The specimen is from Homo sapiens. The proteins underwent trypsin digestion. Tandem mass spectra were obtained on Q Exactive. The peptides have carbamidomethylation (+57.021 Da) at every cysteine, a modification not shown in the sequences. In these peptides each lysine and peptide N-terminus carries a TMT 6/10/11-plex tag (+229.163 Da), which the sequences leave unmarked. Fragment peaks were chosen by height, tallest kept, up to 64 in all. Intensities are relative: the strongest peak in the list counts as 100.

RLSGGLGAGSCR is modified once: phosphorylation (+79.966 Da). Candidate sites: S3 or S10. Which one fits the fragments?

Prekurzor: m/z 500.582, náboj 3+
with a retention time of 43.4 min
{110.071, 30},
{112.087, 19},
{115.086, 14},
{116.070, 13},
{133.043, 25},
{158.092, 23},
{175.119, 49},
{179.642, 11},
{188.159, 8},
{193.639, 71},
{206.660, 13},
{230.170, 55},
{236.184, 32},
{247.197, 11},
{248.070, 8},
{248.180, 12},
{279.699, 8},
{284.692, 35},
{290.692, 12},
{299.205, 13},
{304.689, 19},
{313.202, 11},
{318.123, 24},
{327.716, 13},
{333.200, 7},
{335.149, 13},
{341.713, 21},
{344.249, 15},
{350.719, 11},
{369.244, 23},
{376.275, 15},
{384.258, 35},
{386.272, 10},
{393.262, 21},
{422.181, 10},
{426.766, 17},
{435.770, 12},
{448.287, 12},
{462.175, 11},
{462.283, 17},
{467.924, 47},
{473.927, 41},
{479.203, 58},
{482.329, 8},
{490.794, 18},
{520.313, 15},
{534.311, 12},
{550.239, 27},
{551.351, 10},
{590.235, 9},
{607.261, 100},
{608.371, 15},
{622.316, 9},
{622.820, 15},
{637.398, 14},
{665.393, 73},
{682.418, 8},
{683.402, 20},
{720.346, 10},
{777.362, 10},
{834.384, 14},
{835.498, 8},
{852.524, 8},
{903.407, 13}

Localization to S3 is in line with y4 at 479.203, y5 at 550.239 and y6 at 607.261; localization to S10 is not. The modification is located at S3, i.e. RLS[Phospho]GGLGAGSCR.

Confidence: 0.99
Annotation:
R-NH3 immonium	112.087
C(cam) immonium	133.043
y1-NH3	158.092
y1	175.119
b1++	193.639
tag ion	230.170
internal-SC	248.070
b3-H3PO4++	284.692
b4-H3PO4++	313.202
y2-NH3	318.123
y2	335.149
b5-H3PO4++	341.713
b1	386.272
y3	422.181
b7-H3PO4++	426.766
y4-NH3	462.175
b8-H3PO4++	462.283
prec-H3PO4+++	467.924
y4	479.203
b2-NH3	482.329
b9-H3PO4++	490.794
b10-H3PO4++	534.311
y5	550.239
y6-NH3	590.235
y6	607.261
b5-H3PO4	682.418
y7	720.346
y8	777.362
y9	834.384
b7-H3PO4	852.524
y10-H3PO4	903.407